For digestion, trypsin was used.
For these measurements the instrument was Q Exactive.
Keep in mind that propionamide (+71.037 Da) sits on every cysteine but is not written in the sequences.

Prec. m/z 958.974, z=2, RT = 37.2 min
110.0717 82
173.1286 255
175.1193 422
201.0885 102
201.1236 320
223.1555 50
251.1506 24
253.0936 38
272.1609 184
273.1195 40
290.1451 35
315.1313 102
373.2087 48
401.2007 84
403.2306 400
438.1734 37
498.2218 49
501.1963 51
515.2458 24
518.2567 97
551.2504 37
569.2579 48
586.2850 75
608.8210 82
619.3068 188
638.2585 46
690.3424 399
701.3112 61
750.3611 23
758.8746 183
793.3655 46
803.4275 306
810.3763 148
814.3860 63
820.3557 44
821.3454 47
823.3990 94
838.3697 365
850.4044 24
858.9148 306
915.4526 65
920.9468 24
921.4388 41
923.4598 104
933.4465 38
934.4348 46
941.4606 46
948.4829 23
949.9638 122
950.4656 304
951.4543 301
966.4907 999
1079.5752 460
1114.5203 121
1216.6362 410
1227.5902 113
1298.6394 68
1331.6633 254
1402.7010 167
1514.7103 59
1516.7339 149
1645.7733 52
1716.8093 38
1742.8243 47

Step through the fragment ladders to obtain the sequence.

The precursor sits at m/z 958.974 with charge 2+, so the neutral mass is 1915.933 Da.

y series | from C-terminus | start H2O + H+ (19.018):
y1 175.1193: +156.1015 = R
y2 290.1451: +115.0258 = D
y3 403.2306: +113.0855 = L/I
y4 518.2567: +115.0261 = D
y5 619.3068: +101.0501 = T
y6 690.3424: +71.0356 = A
y7 803.4275: +113.0851 = L/I
y8 966.4907: +163.0632 = Y
y9 1079.5752: +113.0845 = L/I
y10 1216.6362: +137.0610 = H
y11 1331.6633: +115.0271 = D
y12 1402.7010: +71.0377 = A
y13 1516.7339: +114.0329 = N
y14 1645.7733: +129.0394 = E
y15 1716.8093: +71.0360 = A
Whole peptide (MH+) minus the last y ion: 200.13 = a mass that would fit L/I + S, or T + V

b series from the N-terminal end, starting value H+ (1.007):
b2 201.1236: +200.1163 = a mass that would fit L/I + S, or T + V
b3 272.1609: +71.0373 = A
b4 401.2007: +129.0398 = E
b5 515.2458: +114.0451 = N
b6 586.2850: +71.0392 = A
b7 701.3112: +115.0262 = D
b8 838.3697: +137.0585 = H
b9 951.4543: +113.0846 = L/I
b10 1114.5203: +163.0660 = Y
b11 1227.5902: +113.0699 = L/I
b12 1298.6394: +71.0492 = A
b14 1514.7103: +216.0709 = a mass that would fit D + T, or E + S
b16 1742.8243: +228.1140 = a mass that would fit D + L/I, or E + V
From: last b ion; to: whole peptide (MH+ - H2O); difference: 156.11 = R

That gives [200.1163]AENADHLYLATDLDR; these steps do not settle the rest. Each L may be isoleucine.

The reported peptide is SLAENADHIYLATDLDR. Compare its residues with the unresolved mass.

SL accounts for the 200.1163 gap (calc. 200.116).
Total: 1915.928 Da calculated, 1915.933 Da from the precursor.

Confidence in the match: 99%
Peak assignments: 966.4907 y8 | 1079.5752 y9 | 175.1193 y1 | 1216.6362 y10 | 403.2306 y3 | 690.3424 y6 | 838.3697 b8 | 201.1236 b2 | 803.4275 y7 | 858.9148 y15 2+ | 950.4656 p-NH3 2+ | 951.4543 b9 | 173.1286 a2 | 1331.6633 y11 | 619.3068 y5 | 272.1609 b3 | 758.8746 y13 2+ | 1402.7010 y12 | 1516.7339 y13 | 810.3763 a8 | 949.9638 p-H2O 2+ | 1114.5203 b10 | 1227.5902 b11 | 923.4598 a9 | 201.0885 internal AE | 315.1313 internal AEN | 518.2567 y4 | 823.3990 y14 2+ | 401.2007 b4 | 110.0717 immonium H | 608.8210 y10 2+ | 586.2850 b6 | 1298.6394 b12 | 915.4526 y16 2+ | 701.3112 b7 | 1514.7103 b14 | 1645.7733 y14 | 223.1555 internal HI-CO | 498.2218 b5-NH3 | 373.2087 a4 | 569.2579 b6-NH3 | 821.3454 b8-NH3 | 1742.8243 b16 | 934.4348 b9-NH3 | 820.3557 b8-H2O | 273.1195 y2-NH3 | 1716.8093 y15 | 933.4465 b9-H2O | 253.0936 internal DH | 438.1734 internal NADH | 290.1451 y2 | 251.1506 internal HI | 850.4044 y15-NH3 2+ | 515.2458 b5 | 948.4829 y8-H2O | 750.3611 y13-NH3 2+